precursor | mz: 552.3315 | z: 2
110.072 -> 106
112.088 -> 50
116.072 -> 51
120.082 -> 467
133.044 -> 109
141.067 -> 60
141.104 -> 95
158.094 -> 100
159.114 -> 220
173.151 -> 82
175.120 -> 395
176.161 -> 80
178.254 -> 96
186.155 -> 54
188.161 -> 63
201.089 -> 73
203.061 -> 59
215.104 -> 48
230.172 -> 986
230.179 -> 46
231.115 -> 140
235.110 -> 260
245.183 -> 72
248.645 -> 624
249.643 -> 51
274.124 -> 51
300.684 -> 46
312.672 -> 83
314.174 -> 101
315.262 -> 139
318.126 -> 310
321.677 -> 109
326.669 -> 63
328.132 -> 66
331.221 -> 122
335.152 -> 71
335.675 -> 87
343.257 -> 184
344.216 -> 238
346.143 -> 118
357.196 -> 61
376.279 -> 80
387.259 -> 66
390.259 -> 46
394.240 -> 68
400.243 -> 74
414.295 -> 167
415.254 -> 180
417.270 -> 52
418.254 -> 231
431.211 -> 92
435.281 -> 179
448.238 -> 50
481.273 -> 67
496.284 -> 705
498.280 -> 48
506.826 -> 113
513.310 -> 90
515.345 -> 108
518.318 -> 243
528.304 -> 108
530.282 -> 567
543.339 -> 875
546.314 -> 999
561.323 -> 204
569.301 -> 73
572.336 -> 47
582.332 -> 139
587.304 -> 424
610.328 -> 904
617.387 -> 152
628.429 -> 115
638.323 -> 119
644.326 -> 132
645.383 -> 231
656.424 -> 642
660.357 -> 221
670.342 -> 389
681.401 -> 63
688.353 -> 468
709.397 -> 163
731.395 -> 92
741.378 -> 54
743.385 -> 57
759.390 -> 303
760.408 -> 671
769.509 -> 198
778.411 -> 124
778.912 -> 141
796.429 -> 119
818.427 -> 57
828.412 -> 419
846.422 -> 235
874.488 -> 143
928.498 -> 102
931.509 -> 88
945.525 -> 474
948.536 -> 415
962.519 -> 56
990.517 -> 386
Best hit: [+229.1629]-LAEIIC[+57.0215]R
ID confidence: almost certain
Next best: none
Chemical formula: C45[13C]4H87N12[15N]O13S
Precursor mass error: +10.2 ppm
Share of listed intensity explained: 24%
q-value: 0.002
Organism: Desulfitobacterium hafniense
Precursor neutral mass: 1102.648 Da
Residues the ladder does not order: none
Assigned peaks: {"230.172": "cleaved tag", "543.339": "b3", "656.424": "b4", "175.120": "y1", "318.126": "y2-NH3", "561.323": "y4", "769.509": "b5", "343.257": "b1", "414.295": "b2", "315.262": "a1", "628.429": "a4", "133.044": "imm. C(cam)", "515.345": "a3", "158.094": "y1-NH3", "431.211": "y3-NH3", "335.152": "y2", "112.088": "imm. R-NH3", "448.238": "y3"}

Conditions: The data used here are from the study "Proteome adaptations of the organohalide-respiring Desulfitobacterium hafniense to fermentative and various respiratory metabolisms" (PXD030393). The analysed material came from Desulfitobacterium hafniense DCB-2. Conditions of this sample: strain: DCB-2; material: cells; extract: OFF-Gel peptide fraction; fraction: 05. Proteolysis: trypsin. Note that the data were acquired on Orbitrap Fusion Lumos with HCD fragmentation.